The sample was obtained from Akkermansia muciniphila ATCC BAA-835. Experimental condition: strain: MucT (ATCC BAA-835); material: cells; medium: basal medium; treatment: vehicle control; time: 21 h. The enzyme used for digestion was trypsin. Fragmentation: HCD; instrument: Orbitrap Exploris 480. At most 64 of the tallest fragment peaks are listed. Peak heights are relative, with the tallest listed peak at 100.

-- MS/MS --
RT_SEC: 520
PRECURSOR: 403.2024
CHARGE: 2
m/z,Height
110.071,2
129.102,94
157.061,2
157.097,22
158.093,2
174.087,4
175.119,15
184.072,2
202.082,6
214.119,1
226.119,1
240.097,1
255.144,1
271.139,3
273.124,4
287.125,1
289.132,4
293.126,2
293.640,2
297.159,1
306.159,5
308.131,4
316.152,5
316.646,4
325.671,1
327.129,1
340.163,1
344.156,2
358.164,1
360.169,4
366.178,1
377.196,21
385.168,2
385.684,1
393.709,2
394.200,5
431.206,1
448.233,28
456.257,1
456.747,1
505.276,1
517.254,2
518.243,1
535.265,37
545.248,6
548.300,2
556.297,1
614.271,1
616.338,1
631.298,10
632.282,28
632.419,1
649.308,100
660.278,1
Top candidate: GVNSAAMR [0.99]
PTMs: none | Chemical formula: C31H56N12O11S | Calculated monoisotopic mass: 804.3912 Da | Precursor mass error: -1.2 ppm | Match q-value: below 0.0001 | Protein: Transcription termination factor Rho (rho, B2UR37) | Protein positions: 210-217
Peak identities:
* 175.12 = y1+
* 306.16 = y2+
* 377.20 = y3+
* 448.23 = y4+
* 535.27 = y5+
* 649.31 = y6+
* 157.10 = b2+
* 271.14 = b3+
* 158.09 = y1-NH3+
* 289.13 = y2-NH3+
* 360.17 = y3-NH3+
* 431.21 = y4-NH3+
* 517.25 = y5-H2O+
* 518.24 = y5-NH3+
* 632.28 = y6-NH3+
* 316.15 = y6-H2O++
* 316.65 = y6-NH3++
* 366.18 = y7-NH3++
* 340.16 = b4-H2O+
* 129.10 = a2+
* 394.20 = p-H2O++
* 174.09 = int. NS-CO
* 184.07 = int. NS-H2O
* 202.08 = int. NS
* 214.12 = int. VN
* 344.16 = int. NSAA